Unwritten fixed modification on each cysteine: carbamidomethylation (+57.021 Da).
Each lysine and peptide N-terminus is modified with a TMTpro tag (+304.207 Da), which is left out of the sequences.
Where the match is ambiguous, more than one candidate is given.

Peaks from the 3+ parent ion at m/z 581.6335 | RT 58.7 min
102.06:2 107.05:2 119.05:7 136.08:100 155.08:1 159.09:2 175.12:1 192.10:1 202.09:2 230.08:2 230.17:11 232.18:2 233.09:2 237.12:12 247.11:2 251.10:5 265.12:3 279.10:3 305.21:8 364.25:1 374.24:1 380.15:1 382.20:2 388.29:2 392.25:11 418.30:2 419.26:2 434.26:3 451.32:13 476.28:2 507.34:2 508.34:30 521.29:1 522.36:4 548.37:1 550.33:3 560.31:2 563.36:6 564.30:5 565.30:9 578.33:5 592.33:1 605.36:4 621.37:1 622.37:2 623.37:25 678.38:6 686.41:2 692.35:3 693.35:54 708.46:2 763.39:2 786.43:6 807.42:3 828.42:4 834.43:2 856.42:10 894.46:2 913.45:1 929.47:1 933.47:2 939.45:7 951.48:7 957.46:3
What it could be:
* SWDYTYDGK, firm, 99%
Elemental formula: C68[13C]14H117N13[15N]4O24 | Precursor mass error: -1.2 ppm | Share of listed intensity explained: 74% | Bonds covered: 8 of 8 | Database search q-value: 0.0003 | Protein: AT4G23670 protein (At4g23670, Q9SUR0) | Neutral mass: 1741.879 Da | Order taken from the database: none
Identified fragments:
  136.08 immonium Y
  159.09 immonium W
  237.12 internal-YT-CO
  247.11 internal-YT-H2O
  251.10 internal-DY-CO
  265.12 internal-YT
  279.10 internal-DY
  305.21 cleaved tag
  364.25 a1
  380.15 internal-DYT
  392.25 b1
  451.32 y1
  508.34 y2
  550.33 a2
  560.31 b2-H2O
  578.33 b2
  605.36 y3-H2O
  623.37 y3
  693.35 b3
  786.43 y4
  828.42 a4
  856.42 b4
  929.47 a5
  939.45 b5-H2O
  957.46 b5

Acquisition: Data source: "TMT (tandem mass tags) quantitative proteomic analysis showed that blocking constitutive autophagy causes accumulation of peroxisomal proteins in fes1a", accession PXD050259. Sample source (organism): Arabidopsis thaliana. The sample: material: seedlings; medium: MS solid medium. For digestion, trypsin was used. Fragmentation was carried out by HCD, with Q Exactive HF as the instrument.